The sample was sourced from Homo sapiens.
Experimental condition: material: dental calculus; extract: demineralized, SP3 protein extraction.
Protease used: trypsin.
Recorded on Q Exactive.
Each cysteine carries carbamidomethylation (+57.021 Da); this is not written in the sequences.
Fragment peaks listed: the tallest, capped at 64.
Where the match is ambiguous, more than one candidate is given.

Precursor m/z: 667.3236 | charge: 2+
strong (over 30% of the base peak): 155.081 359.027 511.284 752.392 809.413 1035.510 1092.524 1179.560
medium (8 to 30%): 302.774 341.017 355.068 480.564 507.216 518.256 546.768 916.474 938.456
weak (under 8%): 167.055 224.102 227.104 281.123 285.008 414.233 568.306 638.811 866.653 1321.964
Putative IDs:
- GPSGPSGPSTSSTSK (0.90)
Modified residues: none | Elemental formula: C53H88N16O24 | Monoisotopic mass: 1332.6157 Da | Intensity explained: 40% | Bond coverage: 5 of 14 | Observed mass: 1332.633 Da | Order taken from the database: S6-K15
Fragment matches:
* 155.081 = b2
* 224.102 = b3-H2O
* 281.123 = b4-H2O
* 518.256 = y11(2+)
* 546.768 = y12(2+)
* 638.811 = y14(2+)
* 938.456 = y10
* 1035.510 = y11
* 1092.524 = y12
* 1179.560 = y13